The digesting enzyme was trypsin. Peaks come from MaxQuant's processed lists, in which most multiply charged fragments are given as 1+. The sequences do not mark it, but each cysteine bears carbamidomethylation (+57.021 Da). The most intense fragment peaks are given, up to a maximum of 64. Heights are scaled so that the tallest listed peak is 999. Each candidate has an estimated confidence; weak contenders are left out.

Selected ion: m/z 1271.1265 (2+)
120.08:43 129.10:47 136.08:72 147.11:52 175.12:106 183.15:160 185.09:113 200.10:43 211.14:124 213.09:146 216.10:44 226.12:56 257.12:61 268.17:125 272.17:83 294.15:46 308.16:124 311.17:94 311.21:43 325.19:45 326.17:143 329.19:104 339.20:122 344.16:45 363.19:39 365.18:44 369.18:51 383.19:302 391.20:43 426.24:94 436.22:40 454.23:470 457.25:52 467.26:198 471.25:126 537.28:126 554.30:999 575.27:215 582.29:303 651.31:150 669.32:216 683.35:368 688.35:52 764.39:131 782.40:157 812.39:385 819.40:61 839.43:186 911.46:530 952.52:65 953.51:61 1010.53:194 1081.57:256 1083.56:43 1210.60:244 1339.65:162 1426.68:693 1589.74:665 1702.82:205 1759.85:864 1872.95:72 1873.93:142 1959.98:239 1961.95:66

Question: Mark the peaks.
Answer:
175.12 y1
272.17 y2
329.19 y3
457.25 y4
554.30 y5
683.35 y6
812.39 y7
911.46 y8
1010.53 y9
1081.57 y10
1210.60 y11
1339.65 y12
1426.68 y13
1589.74 y14
1702.82 y15
1759.85 y16
213.09 b2
326.17 b3
383.19 b4
454.23 b5
582.29 b6
669.32 b7
782.40 b8
839.43 b9
952.52 b10
537.28 y5-NH3
308.16 b3-H2O
365.18 b4-H2O
436.22 b5-H2O
651.31 b7-H2O
764.39 b8-H2O
185.09 a2
426.24 a5
183.15 int. PL-CO
200.10 int. AQ
211.14 int. PL
216.10 int. QS
226.12 int. PQ
257.12 int. GAQ
268.17 int. PLG
339.20 int. PLGA
344.16 int. GAQS
467.26 int. PLGAQ
136.08 imm(Y)

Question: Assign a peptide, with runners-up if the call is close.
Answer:
1. DPLGAQSLGLYSEEAVVEEPQGPR, confident, 99%